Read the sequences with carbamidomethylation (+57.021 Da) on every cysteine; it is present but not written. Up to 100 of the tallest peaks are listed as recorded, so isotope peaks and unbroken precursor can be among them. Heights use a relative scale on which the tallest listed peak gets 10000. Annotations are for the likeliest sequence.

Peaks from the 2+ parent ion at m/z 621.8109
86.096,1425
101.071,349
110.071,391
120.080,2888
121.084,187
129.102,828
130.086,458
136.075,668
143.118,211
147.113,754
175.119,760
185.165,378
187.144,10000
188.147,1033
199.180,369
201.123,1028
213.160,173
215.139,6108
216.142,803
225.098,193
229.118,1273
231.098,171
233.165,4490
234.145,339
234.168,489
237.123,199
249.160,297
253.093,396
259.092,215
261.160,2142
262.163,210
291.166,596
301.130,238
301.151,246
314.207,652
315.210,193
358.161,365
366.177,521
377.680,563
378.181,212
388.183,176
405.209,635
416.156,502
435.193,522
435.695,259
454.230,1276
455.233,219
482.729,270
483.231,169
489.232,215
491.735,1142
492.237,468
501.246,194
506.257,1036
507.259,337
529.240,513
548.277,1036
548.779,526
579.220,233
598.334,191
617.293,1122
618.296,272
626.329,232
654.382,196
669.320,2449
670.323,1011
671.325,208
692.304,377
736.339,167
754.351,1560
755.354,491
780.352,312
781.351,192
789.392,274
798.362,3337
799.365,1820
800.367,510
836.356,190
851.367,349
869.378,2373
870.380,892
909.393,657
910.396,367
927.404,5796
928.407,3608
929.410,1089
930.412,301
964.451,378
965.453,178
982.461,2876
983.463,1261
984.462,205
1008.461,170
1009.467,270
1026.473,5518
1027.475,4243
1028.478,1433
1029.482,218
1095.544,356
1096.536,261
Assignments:
y1+ +K: 147.113
y2+ +S: 234.145
y3+ +G: 291.166
y4+ +Y: 454.230
y5+ +Y: 617.293
y6+ +H: 754.351
y6++: 377.680
y7+ +D: 869.378
y7++: 435.193
y8+ +I: 982.461
y8++: 491.735
y9+ +L: 1095.544
y9++: 548.277
b2+ +FL: 261.160
b5+ +IDH: 626.329
b6+ +Y: 789.392
y1-H2O+: 129.102
y1-NH3+: 130.086
y6-H2O+: 736.339
y7-H2O+: 851.367
y8-H2O+: 964.451
y8-H2O++: 482.729
a2+: 233.165
a5+: 598.334
int(IDH): 366.177
int(DHY): 416.156
int(IDHY): 529.240
int(DHYY): 579.220
L/I immonium: 86.096
H immonium: 110.071
F immonium: 120.080
Y immonium: 136.075
F immonium isotope: 121.084
a2+ isotope: 234.168
b2+ isotope: 262.163
y6++ isotope: 378.181
y7++ isotope: 435.695
y4+ isotope: 455.233
y8-H2O++ isotope: 483.231
y8++ isotope: 492.237
y9++ isotope: 548.779
y5+ isotope: 618.296
y6+ isotope: 755.354
y7+ isotope: 870.380
y8-H2O+ isotope: 965.453
y8+ isotope: 983.463
y8+ 2nd isotope: 984.462
Best match: FLIDHYYGSK (confident)
PTMs: none; Error: -0.7 ppm; Bond coverage: 9 of 9; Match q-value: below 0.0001; Neutral mass: 1241.607 Da; Order taken from the database: none

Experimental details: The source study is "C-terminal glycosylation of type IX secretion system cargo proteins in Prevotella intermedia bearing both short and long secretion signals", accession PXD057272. Organism: Prevotella intermedia ATCC 25611 = DSM 20706. Recorded for this sample: strain: ATCC 25611; medium: brain-heart infusion and tryptic soy broth with hemin, vitamin K and cysteine; time: 24 h growth. The sample was digested using trypsin. Data acquired on Orbitrap Fusion Lumos.